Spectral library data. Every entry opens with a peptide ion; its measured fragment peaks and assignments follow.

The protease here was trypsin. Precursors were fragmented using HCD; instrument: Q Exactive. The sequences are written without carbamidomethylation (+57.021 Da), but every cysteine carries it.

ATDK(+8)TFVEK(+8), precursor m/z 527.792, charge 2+
100.076|12;101.072|7;102.056|13 = immonium E;104.983|10;110.061|3;110.072|11;120.082|8 = immonium F;129.067|3;129.103|9;132.978|23;
136.076|16;136.113|3;137.104|32;137.117|100 = y1-H2O;145.097|20 = a2;150.988|13;155.082|10 = b2-H2O;155.127|41 = y1;173.092|10 = b2;175.120|9;
178.054|6;183.114|3;185.128|38;199.072|3;210.025|29;212.022|3;234.134|7;247.167|10;248.149|16;249.123|3;
252.145|8;254.196|8;266.160|17 = y2-H2O;268.000|3;278.136|3;284.171|7 = y2;288.203|3;289.983|8;296.148|8;298.212|5;
308.666|6;383.241|7 = y3;397.197|3;404.987|3;435.225|10;443.045|6;480.989|6;484.285|3;492.278|12 = y8 2+;497.267|7;
510.289|13;518.787|11 = parent-H2O 2+;519.281|3 = parent-NH3 2+;519.698|3;519.768|23;530.310|6 = y4;549.750|5;550.253|12;617.810|3;631.358|15 = y5;
679.293|11;767.462|6 = y6;792.381|19;882.492|13 = y7
P(correct): 99%

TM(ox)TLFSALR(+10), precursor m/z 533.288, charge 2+
101.072|18;102.055|26;110.072|42;115.087|8;120.081|100 = immonium F;129.066|6;129.103|45;130.066|6;130.086|6;133.086|7;
136.076|65;137.105|15;137.117|33;143.118|23;144.102|15;145.097|9;147.113|18;150.055|28;151.063|33;155.082|8;
155.128|27;157.097|25;157.134|6;159.078|7;159.092|28;169.134|77;173.093|7;173.129|18;175.119|27;183.149|9;
185.092|9 = b2-CH4SO;185.128|52 = y1;187.144|19;197.129|41;199.181|6;200.139|6;201.124|44;211.144|8;211.944|6;213.160|7;
214.054|32;215.140|30;228.134|6;229.117|7;249.091|37 = b2;284.161|6;288.204|6;297.963|97;325.671|6;342.133|7;
383.193|6;396.712|6;456.279|24 = y4;476.290|33;492.286|8;502.266|8;524.276|16 = parent-H2O 2+;585.313|6;603.350|56 = y5;716.428|20 = y6;
755.458|48;817.483|69 = y7;854.515|21;951.564|15
P(correct): 99%

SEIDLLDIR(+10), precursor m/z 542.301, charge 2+
120.081|19;126.056|11;129.103|7;136.076|11;154.050|5;158.093|8;169.061|5;171.077|7;185.128|7 = y1;186.087|9;
189.087|44 = a2;201.104|9;201.123|7;217.082|48 = b2;298.212|88 = y2;368.886|9;410.845|7;428.854|100;446.866|57;496.737|8;
520.245|8;526.320|7 = y4;639.408|7 = y5;693.837|7;754.427|18 = y6
P(correct): 99%

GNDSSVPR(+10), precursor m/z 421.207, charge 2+
107.967|82;110.072|7;127.051|52;129.103|12;149.023|25;155.045|49 = b2-NH3;161.000|9;172.072|43 = b2;185.127|60 = y1;197.612|8;
236.955|13;254.078|16;254.967|80;264.157|39;269.893|28;270.072|15 = b3-NH3;271.956|10;272.087|10;282.180|81 = y2;286.933|37;
287.904|100;305.916|15;311.100|14;339.092|9;358.863|48;376.875|15;381.250|32 = y3;384.865|57;385.863|58;390.719|10;
402.875|14;403.870|29;468.280|98 = y4;555.314|63 = y5;670.341|63 = y6
P(correct): 99%

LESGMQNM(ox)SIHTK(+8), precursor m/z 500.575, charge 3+
101.072|10 = immonium Q;102.056|11 = immonium E;104.054|21 = immonium M;110.072|10 = immonium H;113.072|5;120.081|8;129.103|4;136.076|4;137.104|7;137.117|26 = y1-H2O;
143.118|100;145.061|2;155.128|17 = y1;161.075|2;173.129|2;178.054|4;181.061|2;183.186|4;185.128|10;197.129|5;
199.071|2;199.181|4;207.113|4;211.180|10;215.139|35 = a2;219.150|6;228.134|2;231.079|2;239.113|4;239.176|4;
243.111|2;243.134|12 = b2;247.145|9;254.136|2;254.195|16;256.175|11 = y2;256.202|58;267.999|2;272.160|11;284.198|7;
311.136|4;375.225|5 = y3-H2O;391.997|4;393.235|11 = y3;401.201|4;454.032|7;482.745|4 = y8-H2O 2+;483.003|4;483.239|4 = y8-NH3 2+;492.212|7;
506.316|2 = y4;587.267|23;593.349|6 = y5;597.298|2;698.295|8;715.313|4;716.310|51;740.384|2 = y6;772.383|4;790.433|2 = y7-CH4SO;
828.392|2;829.393|23;854.426|4 = y7;965.445|2
P(correct): 99%